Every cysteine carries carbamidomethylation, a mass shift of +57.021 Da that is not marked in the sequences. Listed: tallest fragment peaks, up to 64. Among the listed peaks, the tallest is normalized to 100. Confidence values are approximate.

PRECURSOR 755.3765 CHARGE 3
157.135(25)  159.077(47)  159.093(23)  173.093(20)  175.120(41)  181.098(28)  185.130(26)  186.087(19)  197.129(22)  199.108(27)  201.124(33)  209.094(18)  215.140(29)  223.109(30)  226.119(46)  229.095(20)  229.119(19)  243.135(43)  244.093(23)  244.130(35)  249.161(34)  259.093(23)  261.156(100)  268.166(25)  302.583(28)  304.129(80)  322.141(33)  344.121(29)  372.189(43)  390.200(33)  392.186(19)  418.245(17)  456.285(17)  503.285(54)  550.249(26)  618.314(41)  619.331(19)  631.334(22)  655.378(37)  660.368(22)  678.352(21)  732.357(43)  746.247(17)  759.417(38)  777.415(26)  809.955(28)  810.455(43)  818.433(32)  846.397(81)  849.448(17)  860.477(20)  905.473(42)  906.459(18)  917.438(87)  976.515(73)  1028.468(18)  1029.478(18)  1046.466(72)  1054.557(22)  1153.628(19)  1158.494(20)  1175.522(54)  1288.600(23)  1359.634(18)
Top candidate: ASYLDKVQALEEANNDLENK
Match probability: 0.99
PTMs: none
Elemental formula: C96H154N26O37
Theoretical neutral mass: 2263.0968 Da
Matched intensity: 68%
Bonds covered: 16 of 19
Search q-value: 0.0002
From protein: Keratin, type I cytoskeletal 9 (KRT9, P35527)
Residues: 165-184
Neutral mass: 2263.108 Da
Order taken from the database: A1-S2, L4-D5, N19-K20
Peak assignments:
157.135: int AL-CO
159.077: b2
185.130: int AL
186.087: int AN
201.124: int LD-CO
229.095: int NN
229.119: int LD
243.135: y4-H2O²⁺
244.093: int EN
244.130: y2-NH3
259.093: int EE
261.156: y2
304.129: b3-H2O
322.141: b3
344.121: int NND
372.189: y3-H2O
390.200: y3
392.186: int YLD
456.285: int LDKV
503.285: y4
550.249: b5
618.314: y5
678.352: b6
732.357: y6
759.417: b7-H2O
777.415: b7
846.397: y7
905.473: b8
906.459: y16-H2O²⁺
917.438: y8
976.515: b9
1028.468: y9-H2O
1029.478: y9-H2O 13C
1046.466: y9
1158.494: y10-NH3
1175.522: y10
1288.600: y11
1359.634: y12

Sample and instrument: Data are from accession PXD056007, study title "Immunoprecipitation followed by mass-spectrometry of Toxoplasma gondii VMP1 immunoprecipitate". Sample species: Toxoplasma gondii RH. Recorded for this sample: strain: RH TIR1; material: tachyzoites grown in human foreskin fibroblasts; genotype: VMP1 auxin-inducible degron, HA-tagged; treatment: no auxin (IAA); time: 48 h post-infection; extract: anti-HA immunoprecipitate. Proteins were proteolysed with trypsin. These are HCD spectra acquired on Q Exactive HF.